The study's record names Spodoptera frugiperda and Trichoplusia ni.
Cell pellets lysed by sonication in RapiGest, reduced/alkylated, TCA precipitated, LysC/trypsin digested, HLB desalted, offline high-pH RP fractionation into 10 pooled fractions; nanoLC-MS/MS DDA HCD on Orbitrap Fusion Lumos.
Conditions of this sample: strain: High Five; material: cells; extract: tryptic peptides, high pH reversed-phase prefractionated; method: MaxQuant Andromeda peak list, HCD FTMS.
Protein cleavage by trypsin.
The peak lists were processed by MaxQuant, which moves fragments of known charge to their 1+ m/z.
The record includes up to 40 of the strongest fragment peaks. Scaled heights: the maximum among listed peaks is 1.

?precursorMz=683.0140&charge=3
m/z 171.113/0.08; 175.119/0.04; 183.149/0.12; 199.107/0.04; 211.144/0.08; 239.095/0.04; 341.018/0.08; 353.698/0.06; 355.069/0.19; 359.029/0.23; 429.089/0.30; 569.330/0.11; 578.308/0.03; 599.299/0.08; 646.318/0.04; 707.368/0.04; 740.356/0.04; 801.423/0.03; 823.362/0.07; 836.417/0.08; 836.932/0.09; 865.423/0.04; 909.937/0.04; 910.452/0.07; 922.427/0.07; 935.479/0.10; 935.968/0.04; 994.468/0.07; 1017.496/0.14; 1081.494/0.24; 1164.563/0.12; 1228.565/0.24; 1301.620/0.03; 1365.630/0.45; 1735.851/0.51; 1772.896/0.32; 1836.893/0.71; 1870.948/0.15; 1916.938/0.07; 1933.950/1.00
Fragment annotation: 1933.950 (y17) | 1836.893 (y16) | 1735.851 (y15) | 1365.630 (y11) | 1772.896 (y16-CH4SO) | 1228.565 (y10) | 1081.494 (y9) | 1017.496 (y9-CH4SO) | 183.149 (a2) | 1164.563 (y10-CH4SO) | 569.330 (b6) | 171.113 (internal-PT-CO) | 211.144 (b2) | 994.468 (y8) | 1916.938 (y17-NH3) | 175.119 (y1) | 199.107 (internal-PT) | 909.937 (y16-H2O(2+)) | 865.423 (y7) | 1301.620 (y11-CH4SO) | 801.423 (y7-CH4SO) | 578.308 (y4)
First choice: LPTGTVLHFSEGTEQM[Oxidation]KR
P(correct): 0.99
Molecular formula: C88H143N25O29S; Monoisotopic mass: 2046.0204 Da; Error: -0.1 ppm; Bonds covered: 11 of 17; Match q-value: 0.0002; Taxon: Trichoplusia ni